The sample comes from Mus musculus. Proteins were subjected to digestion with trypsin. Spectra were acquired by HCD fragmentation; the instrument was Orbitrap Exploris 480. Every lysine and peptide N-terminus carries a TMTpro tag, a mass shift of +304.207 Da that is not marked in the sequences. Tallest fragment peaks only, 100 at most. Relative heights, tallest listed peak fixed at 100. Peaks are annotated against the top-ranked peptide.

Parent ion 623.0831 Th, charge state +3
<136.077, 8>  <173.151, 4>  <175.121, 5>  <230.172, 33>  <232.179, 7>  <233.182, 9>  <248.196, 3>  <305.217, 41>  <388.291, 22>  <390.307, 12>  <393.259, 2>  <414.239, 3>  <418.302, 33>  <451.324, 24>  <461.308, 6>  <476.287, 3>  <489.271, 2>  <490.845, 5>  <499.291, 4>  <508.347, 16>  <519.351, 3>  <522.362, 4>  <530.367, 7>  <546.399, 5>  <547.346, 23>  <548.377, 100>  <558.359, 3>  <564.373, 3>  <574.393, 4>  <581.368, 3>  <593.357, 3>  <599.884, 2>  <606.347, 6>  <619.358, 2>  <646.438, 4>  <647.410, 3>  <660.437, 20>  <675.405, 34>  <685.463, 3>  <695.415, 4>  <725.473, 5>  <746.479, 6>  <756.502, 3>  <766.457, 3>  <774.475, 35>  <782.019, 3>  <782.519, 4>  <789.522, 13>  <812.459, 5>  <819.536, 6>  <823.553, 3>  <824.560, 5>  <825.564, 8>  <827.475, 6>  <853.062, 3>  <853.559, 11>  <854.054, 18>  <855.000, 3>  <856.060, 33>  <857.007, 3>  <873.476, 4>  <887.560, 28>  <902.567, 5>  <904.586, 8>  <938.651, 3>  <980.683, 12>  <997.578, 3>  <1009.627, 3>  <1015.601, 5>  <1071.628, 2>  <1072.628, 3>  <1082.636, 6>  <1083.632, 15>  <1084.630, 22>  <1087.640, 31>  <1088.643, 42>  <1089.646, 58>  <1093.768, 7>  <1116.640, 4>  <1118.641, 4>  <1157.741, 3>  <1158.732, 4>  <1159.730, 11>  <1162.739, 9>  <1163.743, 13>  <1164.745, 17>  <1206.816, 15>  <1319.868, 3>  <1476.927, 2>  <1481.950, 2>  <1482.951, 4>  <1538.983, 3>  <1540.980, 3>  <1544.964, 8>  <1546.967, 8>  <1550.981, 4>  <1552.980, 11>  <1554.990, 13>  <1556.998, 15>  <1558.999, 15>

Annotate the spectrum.
451.324,y1
548.377,y2
980.683,y3
490.845,y3++
1093.768,y4
725.473,y7++
418.302,b1
547.346,b2
675.405,b3
774.475,b4
887.560,b5
1319.868,b6
660.437,b6++
530.367,y2-H2O
390.307,a1
519.351,a2
647.410,a3
746.479,a4
305.217,intact tag

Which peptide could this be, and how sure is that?
1. LEQVIKPK (99%)

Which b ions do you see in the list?
b1, b2, b3, b4, b5 and b6.

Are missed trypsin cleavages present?
None.

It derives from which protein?
Sacsin (Sacs, Q9JLC8), residues 3568 to 3575.